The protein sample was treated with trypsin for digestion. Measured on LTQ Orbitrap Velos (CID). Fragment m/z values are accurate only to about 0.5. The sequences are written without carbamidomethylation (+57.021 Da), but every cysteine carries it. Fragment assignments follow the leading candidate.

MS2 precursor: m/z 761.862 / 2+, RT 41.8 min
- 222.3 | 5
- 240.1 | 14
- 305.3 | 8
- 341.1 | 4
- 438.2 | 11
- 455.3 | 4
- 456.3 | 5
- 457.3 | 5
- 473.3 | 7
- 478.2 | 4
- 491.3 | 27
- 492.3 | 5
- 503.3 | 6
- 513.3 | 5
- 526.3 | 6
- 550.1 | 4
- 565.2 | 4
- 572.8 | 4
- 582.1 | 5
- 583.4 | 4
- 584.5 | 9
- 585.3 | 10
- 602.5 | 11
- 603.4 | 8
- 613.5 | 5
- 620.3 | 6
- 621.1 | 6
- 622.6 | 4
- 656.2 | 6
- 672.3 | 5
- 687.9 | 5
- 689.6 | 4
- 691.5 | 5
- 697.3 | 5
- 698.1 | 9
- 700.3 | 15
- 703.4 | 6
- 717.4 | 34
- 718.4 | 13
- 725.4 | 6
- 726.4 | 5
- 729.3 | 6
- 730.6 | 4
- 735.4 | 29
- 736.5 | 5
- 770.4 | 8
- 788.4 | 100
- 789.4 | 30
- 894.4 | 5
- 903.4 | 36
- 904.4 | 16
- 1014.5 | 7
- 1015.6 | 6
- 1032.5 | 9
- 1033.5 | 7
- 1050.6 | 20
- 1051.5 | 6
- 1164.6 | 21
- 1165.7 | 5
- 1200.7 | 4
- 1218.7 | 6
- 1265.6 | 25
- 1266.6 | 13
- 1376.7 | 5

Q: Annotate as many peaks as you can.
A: y3 = 305.3; y4 = 491.3; y6 = 691.5; y7 = 788.4; y8 = 903.4; y9 = 1050.6; y10 = 1164.6; y11 = 1265.6; b6 = 735.4; b9 = 1032.5; b10 = 1218.7; y7-H2O = 770.4; b2-H2O = 240.1; b3-H2O = 341.1; b4-H2O = 455.3; b4-NH3 = 456.3; b6-H2O = 717.4; b9-H2O = 1014.5; b5-H2O or y5-H2O = 602.5; y4 isotope = 492.3; b6-H2O isotope = 718.4; b6 isotope = 736.5; y7 isotope = 789.4; y8 isotope = 904.4; y9 isotope = 1051.5; y10 isotope = 1165.7; y11 isotope = 1266.6

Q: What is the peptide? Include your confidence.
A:
- EKTNFDPAEWGTK [confident]

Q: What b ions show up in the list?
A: b6, b9 and b10.

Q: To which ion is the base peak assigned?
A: The peak at m/z 788.4 is assigned to y7, which represents the last 7 residues (PAEWGTK), charge 1+.

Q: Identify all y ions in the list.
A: y3, y4, y6, y7, y8, y9, y10 and y11.